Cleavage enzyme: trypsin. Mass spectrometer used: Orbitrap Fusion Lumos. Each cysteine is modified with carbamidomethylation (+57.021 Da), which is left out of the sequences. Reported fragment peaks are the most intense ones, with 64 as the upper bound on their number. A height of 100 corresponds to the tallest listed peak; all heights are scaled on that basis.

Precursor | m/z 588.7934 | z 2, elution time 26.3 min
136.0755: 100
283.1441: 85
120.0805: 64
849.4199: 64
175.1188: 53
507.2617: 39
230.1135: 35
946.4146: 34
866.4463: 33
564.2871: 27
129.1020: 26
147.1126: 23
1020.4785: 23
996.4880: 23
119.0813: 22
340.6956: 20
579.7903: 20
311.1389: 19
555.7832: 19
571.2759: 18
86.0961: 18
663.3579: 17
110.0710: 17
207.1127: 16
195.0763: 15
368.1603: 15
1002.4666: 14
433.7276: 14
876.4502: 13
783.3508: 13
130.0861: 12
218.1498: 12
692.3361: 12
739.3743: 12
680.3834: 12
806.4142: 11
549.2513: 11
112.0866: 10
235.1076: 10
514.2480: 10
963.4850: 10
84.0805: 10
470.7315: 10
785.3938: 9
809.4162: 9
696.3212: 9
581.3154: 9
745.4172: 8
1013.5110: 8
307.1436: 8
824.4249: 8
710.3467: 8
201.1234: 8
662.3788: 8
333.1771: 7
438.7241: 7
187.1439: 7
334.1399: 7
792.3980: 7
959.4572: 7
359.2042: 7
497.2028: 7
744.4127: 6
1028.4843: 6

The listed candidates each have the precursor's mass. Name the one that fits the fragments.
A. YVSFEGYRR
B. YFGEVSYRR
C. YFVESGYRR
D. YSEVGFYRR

YFGEVSYRR, choice B. Ion matches (b and y): 4 for A, 12 for B, 7 for C and 4 for D.

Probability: 99%
Fragment matches:
136.0755: immonium Y
283.1441: a2
120.0805: immonium F
849.4199: y7-NH3
175.1188: y1
507.2617: y8(2+)
866.4463: y7
564.2871: y4-NH3
996.4880: y8-NH3
340.6956: y5(2+)
579.7903: precursor-H2O(2+)
311.1389: b2
663.3579: y5-NH3
368.1603: b3
1002.4666: b8
433.7276: y7(2+)
680.3834: y5
112.0866: immonium R-NH3
581.3154: y4
1013.5110: y8
662.3788: y5-H2O
334.1399: internal FGE
792.3980: y6-NH3
497.2028: b4
Probable second peptide in the scan: TQYSFSEDAK (2+), giving y1 147.1126, y2 218.1498, b2 230.1135, y3 333.1771, y5 549.2513, y6 696.3212, y7 783.3508, y8 946.4146